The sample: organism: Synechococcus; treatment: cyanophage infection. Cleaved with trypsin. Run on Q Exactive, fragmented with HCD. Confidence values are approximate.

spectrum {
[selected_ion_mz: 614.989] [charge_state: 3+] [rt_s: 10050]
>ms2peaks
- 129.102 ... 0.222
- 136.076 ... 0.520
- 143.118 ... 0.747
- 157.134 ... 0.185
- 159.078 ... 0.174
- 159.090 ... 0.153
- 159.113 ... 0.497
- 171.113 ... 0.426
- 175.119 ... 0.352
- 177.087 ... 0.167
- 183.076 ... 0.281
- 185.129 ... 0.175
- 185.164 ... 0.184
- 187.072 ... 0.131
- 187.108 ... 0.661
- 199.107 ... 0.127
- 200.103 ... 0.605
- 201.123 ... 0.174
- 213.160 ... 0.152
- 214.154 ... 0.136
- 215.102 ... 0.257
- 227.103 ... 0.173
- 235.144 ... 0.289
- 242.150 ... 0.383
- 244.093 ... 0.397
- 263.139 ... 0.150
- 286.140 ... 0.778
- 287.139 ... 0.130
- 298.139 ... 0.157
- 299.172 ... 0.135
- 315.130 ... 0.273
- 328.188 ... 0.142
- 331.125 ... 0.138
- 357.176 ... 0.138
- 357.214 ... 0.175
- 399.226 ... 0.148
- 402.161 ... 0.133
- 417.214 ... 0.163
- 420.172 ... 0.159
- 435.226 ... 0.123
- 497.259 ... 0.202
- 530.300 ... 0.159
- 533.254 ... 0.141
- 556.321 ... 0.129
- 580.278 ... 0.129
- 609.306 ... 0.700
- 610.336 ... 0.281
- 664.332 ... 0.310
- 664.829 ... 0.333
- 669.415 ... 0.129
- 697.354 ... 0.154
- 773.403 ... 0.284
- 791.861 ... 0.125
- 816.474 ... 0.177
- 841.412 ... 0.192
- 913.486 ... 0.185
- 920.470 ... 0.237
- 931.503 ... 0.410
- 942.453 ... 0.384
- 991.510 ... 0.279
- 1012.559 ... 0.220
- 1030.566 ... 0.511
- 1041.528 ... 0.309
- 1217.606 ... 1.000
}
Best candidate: VADVLQPEAFYLNAHR, probability 99%
Molecular formula: C84H127N23O24 | Monoisotopic mass: 1841.9424 Da | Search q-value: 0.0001 | Precursor neutral mass: 1841.945 Da
Fragment annotation:
- imm Y, 136.076
- a2, 143.118
- b2, 171.113
- y1, 175.119
- b3, 286.140
- internal-PEA, 298.139
- internal-LNA, 299.172
- internal-DVL, 328.188
- internal-ADVL, 399.226
- y4, 497.259
- y10++, 609.306
- y5, 610.336
- y11-H2O++, 664.332
- y11-NH3++, 664.829
- y6, 773.403
- y7, 920.470
- y8, 991.510
- y10, 1217.606